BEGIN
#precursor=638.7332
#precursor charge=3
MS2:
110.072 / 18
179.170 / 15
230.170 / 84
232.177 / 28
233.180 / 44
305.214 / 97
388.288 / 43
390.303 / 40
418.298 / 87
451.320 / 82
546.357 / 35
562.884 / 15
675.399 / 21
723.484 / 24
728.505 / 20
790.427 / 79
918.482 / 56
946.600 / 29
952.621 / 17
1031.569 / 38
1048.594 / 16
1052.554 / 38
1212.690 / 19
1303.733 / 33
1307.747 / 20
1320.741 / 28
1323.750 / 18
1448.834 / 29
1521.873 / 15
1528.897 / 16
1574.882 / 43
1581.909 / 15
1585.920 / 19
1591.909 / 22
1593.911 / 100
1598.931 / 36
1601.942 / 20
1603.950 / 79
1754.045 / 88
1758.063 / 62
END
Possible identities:
  [TMTpro]-LQEDQLK[TMTpro]K[TMTpro], high
Precursor mass error: +0.5 ppm
Matched intensity: 35%
Bonds covered: 7 of 7
Species: Python bivittatus
Precursor neutral mass: 1913.178 Da
Order not fixed by the main ion series: none
Peak assignments: 451.320 = y1, 562.884 = y4(2+), 418.298 = b1, 546.357 = b2, 675.399 = b3, 790.427 = b4, 918.482 = b5, 1031.569 = b6, 390.303 = a1, 305.214 = tag ion

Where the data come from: Source organism: Python bivittatus. Sample conditions: material: heart ventricle tissue; mixed: pooled feeding timepoints (TMT multiplex). Digest: trypsin. The mass spectrometer used for acquisition was Q Exactive HF-X. The peak lists were processed by MaxQuant, which moves fragments of known charge to their 1+ m/z.